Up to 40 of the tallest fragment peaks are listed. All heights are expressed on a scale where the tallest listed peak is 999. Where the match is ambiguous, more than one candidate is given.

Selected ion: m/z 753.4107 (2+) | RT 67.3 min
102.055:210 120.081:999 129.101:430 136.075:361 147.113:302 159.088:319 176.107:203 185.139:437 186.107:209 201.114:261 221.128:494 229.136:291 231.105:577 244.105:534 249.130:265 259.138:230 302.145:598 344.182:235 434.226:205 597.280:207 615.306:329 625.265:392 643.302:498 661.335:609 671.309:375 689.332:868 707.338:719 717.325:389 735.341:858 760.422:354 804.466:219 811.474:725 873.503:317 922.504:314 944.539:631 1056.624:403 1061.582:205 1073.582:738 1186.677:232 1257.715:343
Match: FTALEALNVIESAK 80% or FTAIEALNVIESAK 20%
Measured neutral mass: 1504.807 Da
Interpreted peaks, taking the likeliest candidate:
102.055  immonium E
120.081  immonium F
129.101  y1-18
147.113  y1
221.128  a2
302.145  b3-18
434.226  y4
615.306  b6-18
760.422  y7
873.503  y8
944.539  y9
1073.582  y10
1186.677  y11
1257.715  y12

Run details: enzyme=trypsin.